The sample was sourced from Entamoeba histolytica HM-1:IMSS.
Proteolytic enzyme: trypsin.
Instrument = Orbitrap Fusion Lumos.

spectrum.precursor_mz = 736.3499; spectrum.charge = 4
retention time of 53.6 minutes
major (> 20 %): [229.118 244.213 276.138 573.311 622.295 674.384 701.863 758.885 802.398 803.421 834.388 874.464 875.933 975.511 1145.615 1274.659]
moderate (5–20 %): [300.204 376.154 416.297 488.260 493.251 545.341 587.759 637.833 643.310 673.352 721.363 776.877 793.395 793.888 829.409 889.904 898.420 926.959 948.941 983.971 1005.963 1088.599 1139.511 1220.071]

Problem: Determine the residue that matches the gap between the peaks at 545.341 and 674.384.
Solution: Gap: 129.043 | Match: glutamate (E) | Residue mass: 129.043

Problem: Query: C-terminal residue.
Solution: It is lysine (K).

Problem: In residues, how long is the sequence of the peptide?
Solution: The peptide has 26 residues.

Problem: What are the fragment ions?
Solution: {"229.118": "b2", "276.138": "int M[Oxidation]K", "376.154": "b3", "416.297": "y3", "488.260": "y8++", "545.341": "y4", "573.311": "y10++", "587.759": "b10-H2O++", "637.833": "y11++", "673.352": "y12++", "674.384": "y5", "701.863": "y13++", "758.885": "y14++", "793.395": "y15-H2O++", "793.888": "y15-NH3++", "802.398": "y15++", "803.421": "y6", "829.409": "b7", "874.464": "y7", "875.933": "y16++", "975.511": "y8", "983.971": "y18++", "1088.599": "y9", "1145.615": "y10", "1220.071": "y22++", "1274.659": "y11"}

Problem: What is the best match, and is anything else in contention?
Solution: VEM[Oxidation]KPVEM[Oxidation]DTFSNGAEGLTAEEELRK
Est. probability: 99%